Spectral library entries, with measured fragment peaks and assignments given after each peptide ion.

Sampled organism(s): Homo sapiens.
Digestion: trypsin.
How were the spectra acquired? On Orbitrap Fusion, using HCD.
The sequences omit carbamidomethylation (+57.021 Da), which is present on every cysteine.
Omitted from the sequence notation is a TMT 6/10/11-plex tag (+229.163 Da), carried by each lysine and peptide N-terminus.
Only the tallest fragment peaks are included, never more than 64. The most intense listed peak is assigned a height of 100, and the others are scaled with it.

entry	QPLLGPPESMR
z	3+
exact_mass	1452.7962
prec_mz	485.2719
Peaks
120.080;1
155.081;6 "int(GP)"
158.092;2 "y1-NH3"
165.621;2
173.150;2
175.118;9 "y1"
175.155;1
183.149;3
185.091;2
191.084;1
196.060;2
199.107;2 "int(PE-CO)"
205.633;5
214.147;1
226.270;7
227.103;3 "int(PE)"
228.144;5
230.170;11 "cleaved tag"
247.197;2
252.133;1 "int(GPP)"
270.688;7
284.686;1
289.134;1 "y2-NH3"
306.160;1 "y2"
310.146;8 "y5^2"
314.133;4 "int(PES)"
324.156;2 "int(PPE)"
330.233;11 "a1"
343.250;1
357.225;3
358.228;100 "b1"
358.673;8 "y6^2"
372.245;3
376.165;2 "y3-NH3"
393.191;11 "y3"
414.290;6
445.175;2 "int(PESM)"
455.279;9 "b2"
457.332;2
473.256;6
522.231;6 "y4"
540.366;12 "a3"
560.237;2
568.364;33 "b3"
601.270;1 "y5-H2O"
602.259;4 "y5-NH3"
619.285;47 "y5"
619.415;2
621.282;3
645.304;5
653.454;2 "a4"
659.454;1
662.325;1
681.450;7 "b4"
688.350;1
699.314;3 "y6-NH3"
716.338;12 "y6"
738.469;12 "b5"
742.310;1
756.331;3 "y7-NH3"
760.328;17
773.360;20 "y7"
785.412;2
886.441;9 "y8"
Confidence in the match: confident, 99%

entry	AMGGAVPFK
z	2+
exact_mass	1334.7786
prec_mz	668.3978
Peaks
120.081;29 "F immonium"
136.075;7
153.102;8
159.091;32
170.081;5
173.150;5
175.119;17
175.156;5
181.097;7
183.149;6
186.153;5
188.160;8
198.075;12
219.149;5
226.270;11
230.170;100 "cleaved tag"
235.117;7
245.097;7
248.180;40
273.212;15 "a1"
285.087;6
301.207;28 "b1"
335.134;11
343.253;7
376.275;55 "y1"
424.248;10
430.286;12
432.246;12 "b2"
475.345;29
523.330;8
529.357;9
546.291;14 "b4"
560.316;9
574.412;7
589.332;19 "a5"
617.326;57 "b5"
619.374;6
620.395;82 "y3"
631.898;6
637.897;6
658.395;25
661.356;7
673.373;6
686.867;5
687.369;6
688.397;13 "a6"
716.395;41 "b6"
719.468;8 "y4"
736.897;6
741.425;7
758.413;25
759.433;24
760.426;11
772.414;6
800.929;6
801.436;7
872.454;6
889.457;13
904.542;8 "y7"
1002.535;15
1035.584;7 "y8"
1060.548;7
1177.654;5
1178.652;17
Confidence in the match: confident, 99%

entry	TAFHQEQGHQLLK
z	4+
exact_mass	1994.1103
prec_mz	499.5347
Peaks
120.081;18 "F immonium"
155.092;9
167.093;26 "int(GH-CO)"
195.087;8 "int(GH)"
196.144;6
197.128;12
214.155;8
226.256;28
226.286;23
230.169;42 "cleaved tag"
258.109;12 "int(QE)"
266.124;9 "int(HQ)"
294.368;6
303.530;11
323.143;9 "int(QGH)"
329.698;9
331.216;14 "b1"
343.694;19 "b4^2"
352.207;16
356.750;9
374.258;10 "a2"
376.275;99 "y1"
381.161;6
383.897;10
384.241;7 "b2-H2O"
393.726;9
402.254;52 "b2"
406.185;7
407.537;11
407.723;26 "b5^2"
408.219;10
413.214;30
422.546;8 "b9^3"
422.884;8 "b9^3 isotope"
428.219;14
454.783;7
465.228;8 "b10^3"
468.785;14
472.245;29 "b6^2"
481.268;6
489.358;92 "y2"
521.326;30 "a3"
528.268;7
535.228;7
536.270;18 "b7^2"
549.323;100 "b3"
556.270;11 "b8-NH3^2"
563.227;10
564.784;43 "b8^2"
602.440;51 "y3"
610.803;13
619.314;21
633.317;9 "b9^2"
633.810;7
658.380;11
685.386;9
686.378;22 "b4"
713.477;20 "y4-NH3"
730.498;14 "y4"
815.436;8
1046.418;6
1128.569;9 "b8"
1971.209;7
2002.139;7
Confidence in the match: confident, 99%